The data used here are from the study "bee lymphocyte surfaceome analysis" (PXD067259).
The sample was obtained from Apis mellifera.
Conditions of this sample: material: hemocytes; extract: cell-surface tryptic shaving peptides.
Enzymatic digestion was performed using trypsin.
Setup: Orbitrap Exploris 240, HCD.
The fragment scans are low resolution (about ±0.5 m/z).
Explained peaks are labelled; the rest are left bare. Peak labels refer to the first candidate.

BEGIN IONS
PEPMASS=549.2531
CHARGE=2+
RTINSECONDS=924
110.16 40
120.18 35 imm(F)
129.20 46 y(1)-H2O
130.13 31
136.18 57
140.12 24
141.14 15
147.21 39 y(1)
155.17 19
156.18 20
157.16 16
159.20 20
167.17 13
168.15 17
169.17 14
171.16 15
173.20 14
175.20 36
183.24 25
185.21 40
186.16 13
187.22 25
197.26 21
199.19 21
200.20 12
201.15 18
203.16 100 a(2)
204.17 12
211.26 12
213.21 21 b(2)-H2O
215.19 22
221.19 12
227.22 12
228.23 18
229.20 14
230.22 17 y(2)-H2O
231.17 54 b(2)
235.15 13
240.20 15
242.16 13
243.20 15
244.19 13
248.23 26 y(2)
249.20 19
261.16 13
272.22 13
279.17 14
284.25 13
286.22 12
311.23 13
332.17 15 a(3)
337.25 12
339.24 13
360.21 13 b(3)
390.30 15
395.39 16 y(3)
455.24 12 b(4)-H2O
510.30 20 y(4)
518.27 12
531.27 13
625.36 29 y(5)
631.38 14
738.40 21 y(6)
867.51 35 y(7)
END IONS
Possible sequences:
1. TEEIDDFTK, secure, 99%
Modified residues: none | Calculated mass: 1096.4924 Da | Share of listed intensity explained: 36% | Bonds covered: 7 of 8 | Order not shown by the fragments: T1-E2